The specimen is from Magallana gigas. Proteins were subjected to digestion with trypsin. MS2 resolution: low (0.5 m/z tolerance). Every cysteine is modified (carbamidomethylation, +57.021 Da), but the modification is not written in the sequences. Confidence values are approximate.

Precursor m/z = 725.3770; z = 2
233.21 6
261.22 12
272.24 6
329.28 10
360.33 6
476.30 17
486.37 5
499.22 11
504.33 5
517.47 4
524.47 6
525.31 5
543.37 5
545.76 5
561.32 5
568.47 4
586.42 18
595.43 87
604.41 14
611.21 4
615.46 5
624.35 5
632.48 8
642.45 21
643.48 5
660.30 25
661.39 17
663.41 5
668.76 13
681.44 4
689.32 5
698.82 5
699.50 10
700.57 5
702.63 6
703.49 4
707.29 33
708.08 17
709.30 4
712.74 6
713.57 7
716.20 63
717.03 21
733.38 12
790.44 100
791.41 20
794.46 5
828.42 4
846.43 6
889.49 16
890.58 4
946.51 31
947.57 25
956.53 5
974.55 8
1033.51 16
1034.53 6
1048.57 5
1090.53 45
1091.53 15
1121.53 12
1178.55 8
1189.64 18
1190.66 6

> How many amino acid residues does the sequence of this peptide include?
14 residues.

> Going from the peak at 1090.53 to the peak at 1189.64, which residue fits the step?
The interval measures 99.11 and matches valine (V), residue mass 99.07.

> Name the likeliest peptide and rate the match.
IFVGSGVGEQFGPR
Probability: 99%
Competing matches: none found

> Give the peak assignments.
233.21 [a(2)+], 261.22 [b(2)+], 272.24 [y(2)+], 329.28 [y(3)+], 360.33 [b(3)+], 476.30 [y(4)+], 486.37 [b(5)-H2O+], 504.33 [b(5)+], 517.47 [y(10)++], 543.37 [b(6)-H2O+], 545.76 [y(11)++], 561.32 [b(6)+], 586.42 [y(5)-H2O+ or y(12)-H2O++], 595.43 [y(12)++], 604.41 [y(5)+], 632.48 [a(7)+], 642.45 [b(7)-H2O+], 643.48 [b(7)-H2O+ M+1], 668.76 [y(13)++], 699.50 [b(8)-H2O+], 700.57 [b(8)-H2O+ M+1], 716.20 [prec-H2O++], 733.38 [y(6)+], 790.44 [y(7)+], 791.41 [y(7)+ M+1], 828.42 [b(9)-H2O+], 846.43 [b(9)+], 889.49 [y(8)+], 890.58 [y(8)+ M+1], 946.51 [y(9)+], 956.53 [b(10)-H2O+], 974.55 [b(10)+], 1033.51 [y(10)+], 1034.53 [y(10)+ M+1], 1090.53 [y(11)+], 1091.53 [y(11)+ M+1], 1121.53 [b(11)+], 1178.55 [b(12)+], 1189.64 [y(12)+], 1190.66 [y(12)+ M+1]

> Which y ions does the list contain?
y2, y3, y4, y5, y6, y7, y8, y9, y10, y11, y12 and y13.

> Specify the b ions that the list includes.
b2, b3, b5, b6, b9, b10, b11 and b12.

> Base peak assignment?
The m/z 790.44 peak is y(7)+, meaning the last 7 residues (GEQFGPR), charge 1+.

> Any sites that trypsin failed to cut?
Zero missed sites.